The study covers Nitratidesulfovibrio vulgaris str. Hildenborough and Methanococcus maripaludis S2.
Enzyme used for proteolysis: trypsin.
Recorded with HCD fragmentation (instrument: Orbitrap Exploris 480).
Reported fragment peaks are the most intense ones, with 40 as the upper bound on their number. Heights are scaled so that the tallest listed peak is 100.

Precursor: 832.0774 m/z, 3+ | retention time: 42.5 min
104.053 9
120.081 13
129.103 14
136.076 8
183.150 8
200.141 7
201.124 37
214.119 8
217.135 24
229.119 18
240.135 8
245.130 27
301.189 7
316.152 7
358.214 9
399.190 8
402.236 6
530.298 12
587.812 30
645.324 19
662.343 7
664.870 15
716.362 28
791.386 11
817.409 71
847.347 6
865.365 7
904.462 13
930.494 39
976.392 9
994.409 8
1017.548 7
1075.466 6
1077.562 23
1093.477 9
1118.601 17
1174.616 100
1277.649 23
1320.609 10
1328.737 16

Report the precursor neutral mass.
Mass (neutral) 2493.210 Da, computed as (m/z − 1.00728) × 3.

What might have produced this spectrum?
DLSTSMETEVNLPFITADQTGPK
Match probability: 0.99
Other candidates: n/a

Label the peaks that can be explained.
{"1174.616": "y11", "817.409": "y8", "930.494": "y9", "201.124": "a2", "587.812": "y11++", "716.362": "y7", "245.130": "internal-PF", "217.135": "internal-PF-CO", "1077.562": "y10", "645.324": "y6", "229.119": "b2", "129.103": "y1-H2O", "120.081": "imm F", "530.298": "y5", "1320.609": "b12", "104.053": "imm M", "1093.477": "b10", "358.214": "internal-LPF", "976.392": "b9-H2O", "399.190": "b4-H2O", "994.409": "b9", "214.119": "internal-VN", "301.189": "y3", "316.152": "b3", "865.365": "b8", "1075.466": "b10-H2O", "847.347": "b8-H2O", "402.236": "y4"}
Another precursor seems to contribute: GFMPITLIEGDETIK [z=2] - y6 662.343, y7 791.386, y8 904.462, y9 1017.548, y10 1118.601, y12 1328.737